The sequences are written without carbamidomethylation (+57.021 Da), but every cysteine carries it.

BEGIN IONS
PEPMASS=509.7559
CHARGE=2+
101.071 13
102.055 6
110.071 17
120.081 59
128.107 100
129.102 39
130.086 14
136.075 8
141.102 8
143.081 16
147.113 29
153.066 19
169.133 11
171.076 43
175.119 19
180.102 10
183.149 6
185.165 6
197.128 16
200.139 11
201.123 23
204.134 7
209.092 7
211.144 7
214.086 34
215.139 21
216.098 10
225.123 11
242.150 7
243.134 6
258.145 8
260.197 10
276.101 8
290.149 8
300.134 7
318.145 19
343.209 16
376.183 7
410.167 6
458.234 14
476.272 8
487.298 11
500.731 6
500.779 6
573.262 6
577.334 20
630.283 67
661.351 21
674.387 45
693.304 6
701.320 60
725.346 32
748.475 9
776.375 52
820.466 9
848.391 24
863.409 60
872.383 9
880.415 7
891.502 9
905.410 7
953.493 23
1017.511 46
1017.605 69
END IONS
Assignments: 147.11 y1 | 260.20 y2 | 476.27 y4 | 661.35 y6 | 776.38 y7 | 863.41 y8 | 243.13 b2 | 129.10 y1-H2O | 130.09 y1-NH3 | 225.12 b2-H2O | 128.11 a1 | 215.14 a2 | 101.07 imm. Q | 102.06 imm. E
Rank 1: [+42.0106]-LSDGQSELK
Estimated probability: 80%
Alternatives: -

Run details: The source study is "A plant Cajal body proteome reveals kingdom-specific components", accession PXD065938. The sample was prepared from Nicotiana benthamiana. Experimental condition: material: leaf nuclear fractions and isolated Cajal bodies; extract: fluorescence-activated sorted nuclei and particles, crosslink reversed; method: label-free, Orbitrap Exploris 480, top20 HCD; pooled peak list. Proteins were proteolysed with trypsin. Fragment peaks have been charge-reduced to 1+ wherever their charge could be determined.